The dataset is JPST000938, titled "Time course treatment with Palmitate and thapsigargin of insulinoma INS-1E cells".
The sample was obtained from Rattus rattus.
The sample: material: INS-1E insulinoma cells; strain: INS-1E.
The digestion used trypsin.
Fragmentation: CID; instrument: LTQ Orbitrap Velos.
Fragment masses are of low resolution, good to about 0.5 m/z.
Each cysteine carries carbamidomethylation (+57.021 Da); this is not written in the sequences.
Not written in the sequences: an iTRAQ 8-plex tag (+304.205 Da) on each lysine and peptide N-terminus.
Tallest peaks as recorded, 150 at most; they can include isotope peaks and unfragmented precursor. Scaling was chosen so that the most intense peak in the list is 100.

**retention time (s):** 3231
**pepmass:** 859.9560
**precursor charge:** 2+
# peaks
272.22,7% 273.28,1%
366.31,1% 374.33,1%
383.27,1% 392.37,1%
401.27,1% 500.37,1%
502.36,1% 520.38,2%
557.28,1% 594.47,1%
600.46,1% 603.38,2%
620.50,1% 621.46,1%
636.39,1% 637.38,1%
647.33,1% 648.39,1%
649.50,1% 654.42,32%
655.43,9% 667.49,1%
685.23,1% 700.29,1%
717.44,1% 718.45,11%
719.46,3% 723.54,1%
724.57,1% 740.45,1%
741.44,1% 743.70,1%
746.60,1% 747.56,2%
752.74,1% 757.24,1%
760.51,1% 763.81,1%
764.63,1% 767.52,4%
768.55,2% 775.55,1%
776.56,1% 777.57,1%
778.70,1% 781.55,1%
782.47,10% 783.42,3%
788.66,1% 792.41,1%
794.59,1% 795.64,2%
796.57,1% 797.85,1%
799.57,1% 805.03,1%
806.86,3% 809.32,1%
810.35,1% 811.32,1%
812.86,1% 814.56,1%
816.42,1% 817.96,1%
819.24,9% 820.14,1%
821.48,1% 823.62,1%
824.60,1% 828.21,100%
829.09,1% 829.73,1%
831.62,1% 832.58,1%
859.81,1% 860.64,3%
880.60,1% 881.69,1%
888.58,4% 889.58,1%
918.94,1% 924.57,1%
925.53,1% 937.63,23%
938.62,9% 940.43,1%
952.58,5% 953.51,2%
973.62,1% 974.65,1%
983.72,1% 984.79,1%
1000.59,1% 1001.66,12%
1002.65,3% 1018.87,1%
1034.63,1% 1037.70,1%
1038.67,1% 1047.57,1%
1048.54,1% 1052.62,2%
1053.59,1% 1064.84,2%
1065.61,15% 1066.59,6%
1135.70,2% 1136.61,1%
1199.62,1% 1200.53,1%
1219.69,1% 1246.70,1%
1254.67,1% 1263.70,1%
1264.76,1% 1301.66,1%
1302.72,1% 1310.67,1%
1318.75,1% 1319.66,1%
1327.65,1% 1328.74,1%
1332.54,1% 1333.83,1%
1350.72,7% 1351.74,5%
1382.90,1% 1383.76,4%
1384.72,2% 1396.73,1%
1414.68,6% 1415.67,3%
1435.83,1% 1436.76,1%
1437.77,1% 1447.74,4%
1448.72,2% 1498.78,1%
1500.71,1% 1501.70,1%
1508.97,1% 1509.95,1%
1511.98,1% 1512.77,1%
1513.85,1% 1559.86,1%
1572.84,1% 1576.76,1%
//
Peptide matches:
- SQM(+15.99)DGLIPGVEPR: confident
Calculated monoisotopic mass: 1717.8976 Da | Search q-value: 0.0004 | Protein match: Nucleolar protein 58 (Nop58, Q9QZ86) | Protein positions: 121-133 | Observed mass: 1717.897 Da | Residues whose order the peaks leave open: S1-M3, G5-L6, P8-E11, P12-R13
Fragment annotation:
  272.22 y2+
  654.42 y6+
  655.43 y6+ isotope
  767.52 y7+
  768.55 y7+ isotope
  782.47 b4+
  783.42 b4+ isotope
  937.63 y9+
  938.62 y9+ isotope
  952.58 b6+
  953.51 b6+ isotope
  1052.62 y10+
  1053.59 y10+ isotope
  1065.61 b7+
  1066.59 b7+ isotope
  1447.74 b11+
  1448.72 b11+ isotope